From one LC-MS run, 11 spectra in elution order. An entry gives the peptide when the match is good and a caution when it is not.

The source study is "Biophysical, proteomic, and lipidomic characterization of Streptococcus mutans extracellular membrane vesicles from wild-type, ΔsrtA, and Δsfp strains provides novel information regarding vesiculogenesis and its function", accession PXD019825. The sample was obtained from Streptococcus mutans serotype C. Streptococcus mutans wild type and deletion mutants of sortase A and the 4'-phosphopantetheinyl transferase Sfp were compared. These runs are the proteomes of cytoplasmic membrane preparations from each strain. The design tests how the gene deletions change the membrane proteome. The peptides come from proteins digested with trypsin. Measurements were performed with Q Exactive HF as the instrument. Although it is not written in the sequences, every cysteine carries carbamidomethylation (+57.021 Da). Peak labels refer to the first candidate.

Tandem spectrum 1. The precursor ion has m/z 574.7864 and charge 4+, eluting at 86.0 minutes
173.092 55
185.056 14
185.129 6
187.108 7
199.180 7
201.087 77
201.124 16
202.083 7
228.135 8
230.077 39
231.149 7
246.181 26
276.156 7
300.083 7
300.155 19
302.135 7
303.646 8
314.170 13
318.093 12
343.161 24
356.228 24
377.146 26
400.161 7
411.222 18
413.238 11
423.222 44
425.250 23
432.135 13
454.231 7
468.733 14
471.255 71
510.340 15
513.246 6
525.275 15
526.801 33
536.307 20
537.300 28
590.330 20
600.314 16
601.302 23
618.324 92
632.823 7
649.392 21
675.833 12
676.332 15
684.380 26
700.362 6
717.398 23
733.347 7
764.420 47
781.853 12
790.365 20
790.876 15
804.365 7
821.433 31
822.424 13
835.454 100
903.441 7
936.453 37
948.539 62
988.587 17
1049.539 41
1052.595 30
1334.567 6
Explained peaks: none
First choice: no reliable match
Neutral mass: 2295.116 Da

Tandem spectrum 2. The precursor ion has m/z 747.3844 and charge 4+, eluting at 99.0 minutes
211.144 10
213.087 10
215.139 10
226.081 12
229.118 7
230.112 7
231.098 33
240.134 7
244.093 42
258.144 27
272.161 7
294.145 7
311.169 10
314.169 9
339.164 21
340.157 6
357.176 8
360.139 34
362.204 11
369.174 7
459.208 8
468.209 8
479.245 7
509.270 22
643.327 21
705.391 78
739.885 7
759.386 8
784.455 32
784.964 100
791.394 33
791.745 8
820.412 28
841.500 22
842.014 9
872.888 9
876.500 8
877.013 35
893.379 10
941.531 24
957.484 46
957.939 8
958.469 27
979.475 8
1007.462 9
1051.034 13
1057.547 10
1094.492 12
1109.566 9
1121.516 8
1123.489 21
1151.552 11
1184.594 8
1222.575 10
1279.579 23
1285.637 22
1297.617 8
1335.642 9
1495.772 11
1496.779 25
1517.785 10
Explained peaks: none
First choice: unassigned
Neutral mass: 2985.508 Da

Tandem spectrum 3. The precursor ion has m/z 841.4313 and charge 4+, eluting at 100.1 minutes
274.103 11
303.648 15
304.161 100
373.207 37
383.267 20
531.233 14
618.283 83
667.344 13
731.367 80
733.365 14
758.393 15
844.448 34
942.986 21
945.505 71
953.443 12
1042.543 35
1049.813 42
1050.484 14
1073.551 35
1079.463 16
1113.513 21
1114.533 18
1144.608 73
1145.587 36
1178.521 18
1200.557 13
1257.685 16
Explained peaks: none
First choice: not identified
Neutral mass: 3361.696 Da

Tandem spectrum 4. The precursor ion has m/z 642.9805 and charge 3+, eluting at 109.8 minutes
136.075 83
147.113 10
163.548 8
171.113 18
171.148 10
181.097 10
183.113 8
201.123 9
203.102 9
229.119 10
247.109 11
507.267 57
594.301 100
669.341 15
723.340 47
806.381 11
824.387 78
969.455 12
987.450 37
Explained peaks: none
First choice: unknown
Neutral mass: 1925.920 Da
A peptide near this m/z would explain some peaks: GNPTLEVEVYTESGAFGR, 3+, precursor 642.65. Ions: 507.27 -> y5+, 594.30 -> y6+, 723.34 -> y7+, 824.39 -> y8+, 987.45 -> y9+

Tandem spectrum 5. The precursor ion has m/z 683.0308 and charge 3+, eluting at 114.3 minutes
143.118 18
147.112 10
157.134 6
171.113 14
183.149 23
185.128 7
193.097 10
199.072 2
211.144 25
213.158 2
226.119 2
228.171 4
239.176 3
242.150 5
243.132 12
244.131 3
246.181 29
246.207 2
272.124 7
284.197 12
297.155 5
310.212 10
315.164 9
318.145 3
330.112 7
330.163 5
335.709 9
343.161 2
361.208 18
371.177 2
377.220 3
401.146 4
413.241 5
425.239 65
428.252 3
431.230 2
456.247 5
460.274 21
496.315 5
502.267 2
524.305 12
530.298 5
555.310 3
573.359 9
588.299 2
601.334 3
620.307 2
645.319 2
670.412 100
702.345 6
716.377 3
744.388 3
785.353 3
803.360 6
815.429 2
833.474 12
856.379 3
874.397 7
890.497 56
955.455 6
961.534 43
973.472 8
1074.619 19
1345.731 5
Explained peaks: none
First choice: no reliable match
Neutral mass: 2046.071 Da

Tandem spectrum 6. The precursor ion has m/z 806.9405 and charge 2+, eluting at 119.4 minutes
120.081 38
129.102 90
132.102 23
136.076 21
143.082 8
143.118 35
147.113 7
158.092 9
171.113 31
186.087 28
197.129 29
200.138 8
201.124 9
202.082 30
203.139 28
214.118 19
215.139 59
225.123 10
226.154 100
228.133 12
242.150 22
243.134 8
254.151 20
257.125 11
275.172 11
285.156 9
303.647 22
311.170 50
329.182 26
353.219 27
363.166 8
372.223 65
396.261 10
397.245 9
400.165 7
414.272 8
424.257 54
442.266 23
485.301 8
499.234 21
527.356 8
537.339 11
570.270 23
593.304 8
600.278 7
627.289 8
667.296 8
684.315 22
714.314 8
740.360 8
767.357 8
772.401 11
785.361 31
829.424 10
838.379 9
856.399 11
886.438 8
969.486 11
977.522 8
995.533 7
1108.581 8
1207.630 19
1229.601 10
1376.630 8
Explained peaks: none
First choice: no reliable match
Neutral mass: 1611.866 Da

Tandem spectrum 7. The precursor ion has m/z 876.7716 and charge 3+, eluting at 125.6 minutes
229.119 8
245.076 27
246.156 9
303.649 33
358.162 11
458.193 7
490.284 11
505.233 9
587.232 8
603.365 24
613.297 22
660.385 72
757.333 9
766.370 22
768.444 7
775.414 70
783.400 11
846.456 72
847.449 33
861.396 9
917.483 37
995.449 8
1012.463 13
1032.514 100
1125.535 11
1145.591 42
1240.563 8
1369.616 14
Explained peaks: none
First choice: unassigned
Neutral mass: 2627.293 Da

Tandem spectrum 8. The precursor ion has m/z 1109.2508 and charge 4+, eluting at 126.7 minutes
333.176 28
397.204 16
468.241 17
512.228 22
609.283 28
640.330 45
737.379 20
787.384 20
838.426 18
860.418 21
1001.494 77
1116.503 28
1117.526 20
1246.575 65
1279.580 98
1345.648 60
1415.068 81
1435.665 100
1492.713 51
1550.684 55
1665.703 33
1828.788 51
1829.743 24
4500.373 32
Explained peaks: none
First choice: no confident match
Neutral mass: 4432.974 Da

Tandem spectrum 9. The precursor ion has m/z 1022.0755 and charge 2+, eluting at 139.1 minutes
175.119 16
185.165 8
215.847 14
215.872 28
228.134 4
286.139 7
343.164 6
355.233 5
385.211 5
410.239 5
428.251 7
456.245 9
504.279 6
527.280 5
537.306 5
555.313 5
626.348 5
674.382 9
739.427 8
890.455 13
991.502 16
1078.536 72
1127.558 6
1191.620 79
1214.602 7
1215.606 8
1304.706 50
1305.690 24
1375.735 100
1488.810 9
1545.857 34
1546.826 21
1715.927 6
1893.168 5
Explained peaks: 175.12 -> y1+, 504.28 -> y4+, 674.38 -> y6+, 890.46 -> y8+, 991.50 -> y9+, 1078.54 -> y10+, 1191.62 -> y11+, 1304.71 -> y12+, 1375.74 -> y13+, 1488.81 -> y14+, 1545.86 -> y15+, 537.31 -> b6-NH3+, 185.17 -> a2+, 228.13 -> internal-LN, 355.23 -> internal-LGIA
First choice: VLNGLGIAIISTSEGLLTDR at M+1
Posterior probability: 90%
Runners-up: none
Neutral mass: 2042.136 Da (M+1 peak) | Residues whose order the peaks leave open: V1-L5, S13-E14, G15-L16, L17-D19

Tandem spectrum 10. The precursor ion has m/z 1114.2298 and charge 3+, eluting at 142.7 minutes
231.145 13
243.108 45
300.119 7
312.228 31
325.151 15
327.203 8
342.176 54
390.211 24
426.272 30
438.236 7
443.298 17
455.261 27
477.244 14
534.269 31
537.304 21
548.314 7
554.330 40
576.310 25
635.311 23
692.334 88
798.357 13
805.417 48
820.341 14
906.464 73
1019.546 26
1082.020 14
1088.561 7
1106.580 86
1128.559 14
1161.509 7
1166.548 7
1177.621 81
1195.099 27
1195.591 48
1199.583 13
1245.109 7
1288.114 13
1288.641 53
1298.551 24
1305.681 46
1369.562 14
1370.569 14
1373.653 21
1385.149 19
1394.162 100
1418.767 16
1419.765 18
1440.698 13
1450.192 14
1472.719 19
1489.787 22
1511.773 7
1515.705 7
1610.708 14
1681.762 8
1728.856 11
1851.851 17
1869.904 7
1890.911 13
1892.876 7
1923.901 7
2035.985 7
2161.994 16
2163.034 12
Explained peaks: none
First choice: no peptide assigned
Neutral mass: 3339.668 Da

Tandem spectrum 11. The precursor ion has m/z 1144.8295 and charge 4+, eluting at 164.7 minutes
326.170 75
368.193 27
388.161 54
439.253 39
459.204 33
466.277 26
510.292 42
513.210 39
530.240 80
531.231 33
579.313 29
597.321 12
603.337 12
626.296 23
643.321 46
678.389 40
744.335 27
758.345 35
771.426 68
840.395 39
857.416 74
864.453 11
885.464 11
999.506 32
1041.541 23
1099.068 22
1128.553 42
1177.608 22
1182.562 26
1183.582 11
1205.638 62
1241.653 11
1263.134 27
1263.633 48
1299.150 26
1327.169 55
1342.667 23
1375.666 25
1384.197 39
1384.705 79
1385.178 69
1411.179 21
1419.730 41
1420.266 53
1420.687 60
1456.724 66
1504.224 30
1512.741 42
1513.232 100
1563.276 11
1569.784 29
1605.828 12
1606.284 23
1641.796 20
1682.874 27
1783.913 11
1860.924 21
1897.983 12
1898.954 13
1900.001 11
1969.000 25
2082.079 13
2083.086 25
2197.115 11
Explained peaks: none
First choice: unknown
Neutral mass: 4575.289 Da